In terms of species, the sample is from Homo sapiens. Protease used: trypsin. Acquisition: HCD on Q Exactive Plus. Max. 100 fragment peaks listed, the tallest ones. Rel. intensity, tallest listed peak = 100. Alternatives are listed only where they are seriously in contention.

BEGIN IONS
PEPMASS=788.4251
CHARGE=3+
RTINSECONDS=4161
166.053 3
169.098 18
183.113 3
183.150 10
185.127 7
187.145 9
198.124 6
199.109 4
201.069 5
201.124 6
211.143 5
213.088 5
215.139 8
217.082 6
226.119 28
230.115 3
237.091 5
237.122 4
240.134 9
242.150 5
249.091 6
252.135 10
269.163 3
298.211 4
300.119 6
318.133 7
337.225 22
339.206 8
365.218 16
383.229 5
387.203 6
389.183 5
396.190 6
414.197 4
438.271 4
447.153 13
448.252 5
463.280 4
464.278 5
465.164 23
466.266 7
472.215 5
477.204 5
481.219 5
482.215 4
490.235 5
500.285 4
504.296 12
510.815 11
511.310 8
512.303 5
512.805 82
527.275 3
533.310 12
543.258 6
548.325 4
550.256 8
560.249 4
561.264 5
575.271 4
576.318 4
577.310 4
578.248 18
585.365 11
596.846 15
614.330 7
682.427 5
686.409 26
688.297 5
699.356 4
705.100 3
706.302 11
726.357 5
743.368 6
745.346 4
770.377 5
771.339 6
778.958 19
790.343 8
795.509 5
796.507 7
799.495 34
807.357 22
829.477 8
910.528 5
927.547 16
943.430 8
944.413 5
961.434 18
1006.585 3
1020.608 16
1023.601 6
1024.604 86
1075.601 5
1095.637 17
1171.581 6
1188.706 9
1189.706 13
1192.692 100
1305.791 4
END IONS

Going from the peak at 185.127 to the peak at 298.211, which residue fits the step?
With a residue mass of 113.084, leucine or isoleucine (L/I) matches the gap of 113.084.

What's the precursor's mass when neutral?
2362.253 Da, which is the difference m/z − 1.00728 multiplied by 3.

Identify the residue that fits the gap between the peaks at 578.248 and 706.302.
For a gap of 128.054, the match is glutamine (Q), with residue mass 128.059.

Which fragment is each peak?
y1 +R(+10) = 185.127 | y2 +L = 298.211 | y5 +STV = 585.365 | y6 +T = 686.409 | y7 +L = 799.495 | y8 +Q = 927.547 | y8(2+) = 464.278 | y9 +P = 1024.604 | y9(2+) = 512.805 | y10 +A = 1095.637 | y10(2+) = 548.325 | y11 +P = 1192.692 | y11(2+) = 596.846 | y12 +L = 1305.791 | y15(2+) +PGP = 778.958 | y16(2+) +T = 829.477 | b2 +TD = 217.082 | b3 +T = 318.133 | b4 +M(ox) = 465.164 | b5 +I = 578.248 | b6 +Q = 706.302 | b7 +T = 807.357 | b9 +PG = 961.434 | b11 +PL = 1171.581 | y8-NH3 = 910.528 | y9-H2O = 1006.585 | y9-NH3(2+) = 504.296 | b3-H2O = 300.119 | b4-H2O = 447.153 | b5-H2O = 560.249 | b6-H2O = 688.297 | b7-NH3 = 790.343 | b9-H2O = 943.430 | b9-NH3 = 944.413 | a5 = 550.256 | int. PA = 169.098 | int. TV-H2O = 183.113 | int. PL-CO = 183.150 | int. LT-CO = 187.145 | int. PQ-CO = 198.124 | int. TP = 199.109 | int. TV = 201.124 | int. PL = 211.143 | int. LT = 215.139 | int. PQ = 226.119 | int. QT = 230.115 | int. IQ = 242.150 | int. TM(ox) = 249.091 | int. PGP = 252.135 | int. PQL = 339.206 | int. PGPL = 365.218 | int. M(ox)IQ = 389.183 | int. DTM(ox)I = 477.204 | int. TM(ox)IQ = 490.235 | int. PGPLPA = 533.310

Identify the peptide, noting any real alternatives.
  TDTM(ox)IQTPGPLPAPQLTSTVLR(+10) (secure)

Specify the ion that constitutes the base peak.
m/z 1192.692 represents y11, namely the last 11 residues (PAPQLTSTVLR), charge 1+.

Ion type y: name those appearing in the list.
y1, y2, y5, y6, y7, y8, y9, y10, y11, y12, y15 and y16.

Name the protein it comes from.
Cohesin subunit SA-1 (STAG1, Q8WVM7), residues 1102 to 1123.

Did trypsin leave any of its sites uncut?
No missed sites.